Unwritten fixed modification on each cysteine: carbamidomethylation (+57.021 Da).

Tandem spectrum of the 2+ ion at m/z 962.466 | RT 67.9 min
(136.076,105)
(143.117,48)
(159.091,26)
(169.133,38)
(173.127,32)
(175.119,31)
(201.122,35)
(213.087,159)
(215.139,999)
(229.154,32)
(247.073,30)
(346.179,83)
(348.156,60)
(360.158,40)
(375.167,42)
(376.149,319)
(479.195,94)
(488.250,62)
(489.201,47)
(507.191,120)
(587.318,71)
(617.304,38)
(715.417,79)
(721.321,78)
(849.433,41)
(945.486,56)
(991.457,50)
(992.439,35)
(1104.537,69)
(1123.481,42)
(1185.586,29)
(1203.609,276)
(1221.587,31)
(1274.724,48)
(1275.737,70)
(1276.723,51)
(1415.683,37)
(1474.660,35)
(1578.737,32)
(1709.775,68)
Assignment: MDLEKPNYIVPDYMPV
Certainty: 99%
Molecular formula: C88H134N18O26S2
Calculated monoisotopic mass: 1922.9158 Da
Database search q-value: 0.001
Protein's organism: Homo sapiens
Neutral mass: 1922.917 Da
Cleavage: one end was not made by the enzyme
Peak labels: 136.076 imm(Y), 213.087 int(PD), 215.139 y2, 247.073 b2, 346.179 y3, 360.158 b3, 375.167 int(PNY), 376.149 int(PDY), 488.250 int(PNYI), 489.201 b4, 507.191 int(PDYM), 587.318 int(PNYIV), 721.321 y6, 991.457 b8, 1104.537 b9, 1185.586 b10-H2O, 1203.609 b10, 1415.683 b12, 1578.737 b13, 1709.775 b14

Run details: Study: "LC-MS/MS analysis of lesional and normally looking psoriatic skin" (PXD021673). In terms of species, the sample is from Homo sapiens. The sample: material: healthy skin; clinical group: healthy volunteer. Protease used: trypsin. Fragmentation was carried out by HCD, with Q Exactive as the instrument.